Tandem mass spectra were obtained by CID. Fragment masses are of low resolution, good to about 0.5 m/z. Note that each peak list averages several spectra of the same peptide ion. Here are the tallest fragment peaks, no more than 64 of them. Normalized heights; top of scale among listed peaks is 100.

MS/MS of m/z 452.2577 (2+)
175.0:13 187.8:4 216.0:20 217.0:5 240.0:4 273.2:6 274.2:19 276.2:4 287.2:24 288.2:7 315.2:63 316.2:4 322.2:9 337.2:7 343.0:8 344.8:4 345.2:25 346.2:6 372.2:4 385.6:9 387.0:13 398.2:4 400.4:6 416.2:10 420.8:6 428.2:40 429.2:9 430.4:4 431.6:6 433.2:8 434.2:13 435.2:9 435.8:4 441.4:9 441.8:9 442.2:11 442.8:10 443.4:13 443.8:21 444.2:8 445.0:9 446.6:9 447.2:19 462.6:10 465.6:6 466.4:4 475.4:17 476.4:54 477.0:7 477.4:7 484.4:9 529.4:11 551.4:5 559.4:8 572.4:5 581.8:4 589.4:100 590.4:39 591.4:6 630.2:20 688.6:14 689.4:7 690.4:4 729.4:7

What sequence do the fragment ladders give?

The precursor is at m/z 452.2577, its charge is 2+, and its neutral mass is 902.501 Da.

Take water plus a proton (19.018) as the start and read the y series from the C-terminus:
y1 175.0: +156.0 = R
y2 274.2: +99.2 = V
y3 345.2: +71.0 = A
y4 476.4: +131.2 = M
y5 589.4: +113.0 = L/I
y6 688.6: +99.2 = V
End of the y ladder to MH+: 214.9 = tentatively K/Q + S, or N + T, order unknown

From the N-terminus, the b series, with one proton (1.007) as its origin:
b? 216.0: +215.0 = tentatively K/Q + S, or N + T, order unknown
b? 315.2: +99.2 = V
b? 428.2: +113.0 = L/I
b? 559.4: +131.2 = M
b? 630.2: +70.8 = A
b? 729.4: +99.2 = V
Delta (MH+ - H2O - last b): 156.1 = R

From these steps alone: <gap 215.0>VLMAVR. Each L may be isoleucine.

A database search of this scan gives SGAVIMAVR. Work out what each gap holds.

The gap of 215.0 is SGA, calculated 215.091.
Total: 902.501 Da calculated, 902.501 Da from the precursor.

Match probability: 99%
Fragment assignments:
| m/z | ion |
|---|---|
| 175.0 | y1 |
| 216.0 | b3 |
| 274.2 | y2 |
| 315.2 | b4 |
| 345.2 | y3 |
| 428.2 | b5 |
| 429.2 | b5 M+1 |
| 443.4 | precursor-H2O^2+ |
| 476.4 | y4 |
| 559.4 | b6 |
| 572.4 | y5-NH3 |
| 589.4 | y5 |
| 590.4 | y5 M+1 |
| 630.2 | b7 |
| 688.6 | y6 |
| 689.4 | y6 M+1 |
| 729.4 | b8 |